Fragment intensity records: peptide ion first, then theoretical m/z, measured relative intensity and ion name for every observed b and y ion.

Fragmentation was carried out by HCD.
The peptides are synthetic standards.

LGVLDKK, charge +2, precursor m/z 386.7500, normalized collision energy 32
(147.113, 17)[y1] (171.113, 20)[b2] (270.181, 16)[b3] (275.208, 61)[y2] (301.697, 5)[y5 2+] (330.208, 3)[y6 2+] (390.235, 27)[y3] (498.292, 2)[b5]
(503.319, 45)[y4] (602.387, 21)[y5] (659.409, 100)[y6]

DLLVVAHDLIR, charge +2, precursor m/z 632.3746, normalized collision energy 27
(175.119, 9)[y1] (229.118, 60)[b2] (288.203, 3)[y2] (327.190, 3)[y5 2+] (342.202, 100)[b3] (362.709, 5)[y6 2+] (401.287, 9)[y3] (412.243, 18)[y7 2+]
(441.271, 47)[b4] (461.777, 39)[y8 2+] (516.314, 12)[y4] (518.319, 48)[y9 2+] (540.339, 12)[b5] (574.861, 9)[y10 2+] (611.376, 6)[b6] (653.373, 39)[y5]
(724.410, 72)[y6] (748.435, 3)[b7] (823.478, 96)[y7] (863.462, 4)[b8] (922.547, 43)[y8] (976.546, 2)[b9] (1035.631, 10)[y9] (1089.630, 4)[b10]

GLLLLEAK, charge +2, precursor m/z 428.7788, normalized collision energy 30
(147.113, 9)[y1] (171.113, 41)[b2] (218.150, 42)[y2] (284.197, 27)[b3] (343.726, 5)[y6 2+] (347.193, 22)[y3] (397.281, 2)[b4] (460.277, 74)[y4]
(573.361, 89)[y5] (686.445, 100)[y6]

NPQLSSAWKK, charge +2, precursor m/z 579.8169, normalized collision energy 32
(147.113, 17)[y1] (212.103, 8)[b2] (275.208, 13)[y2] (340.162, 21)[b3] (353.698, 1)[y6 2+] (453.246, 7)[b4] (461.287, 6)[y3] (474.269, 7)[y8 2+]
(506.764, 1)[b9 2+] (522.795, 100)[y9 2+] (532.324, 4)[y4] (540.278, 3)[b5] (619.356, 10)[y5] (698.347, 2)[b7] (706.388, 42)[y6] (819.472, 37)[y7]
(884.426, 2)[b8] (947.531, 13)[y8] (1012.521, 1)[b9] (1044.584, 2)[y9]

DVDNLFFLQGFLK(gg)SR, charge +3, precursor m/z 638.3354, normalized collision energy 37
(175.119, 7)[y1] (215.103, 22)[b2] (262.151, 14)[y2] (309.190, 2)[y4 2+] (330.130, 7)[b3] (382.724, 1)[y5 2+] (444.173, 6)[b4] (475.264, 2)[y7 2+]
(504.289, 27)[y3] (531.806, 1)[y8 2+] (557.257, 11)[b5] (617.373, 29)[y4] (704.325, 4)[b6] (764.441, 19)[y5] (821.463, 100)[y6] (851.393, 1)[b7]
(949.521, 66)[y7] (1062.605, 35)[y8] (1209.674, 30)[y9] (1356.742, 9)[y10]

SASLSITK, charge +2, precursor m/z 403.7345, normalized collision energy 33
(147.113, 68)[y1] (159.076, 73)[b2] (246.108, 9)[b3] (248.160, 100)[y2] (361.245, 25)[y3] (448.277, 62)[y4] (561.361, 18)[y5] (648.393, 93)[y6]
(719.430, 14)[y7]

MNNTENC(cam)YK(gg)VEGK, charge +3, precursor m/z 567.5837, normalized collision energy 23
(147.113, 3)[y1] (204.134, 23)[y2] (246.091, 22)[b2] (333.177, 12)[y3] (360.134, 6)[b3] (419.227, 5)[y6 2+] (432.245, 22)[y4] (461.181, 4)[b4]
(499.242, 11)[y7 2+] (590.224, 6)[b5] (620.785, 12)[y9 2+] (671.309, 27)[y10 2+] (674.383, 30)[y5] (684.787, 3)[b10 2+] (704.267, 6)[b6] (728.330, 74)[y11 2+]
(749.308, 5)[b11 2+] (777.819, 4)[b12 2+] (785.352, 100)[y12 2+] (837.446, 19)[y6] (997.477, 7)[y7] (1111.520, 4)[y8]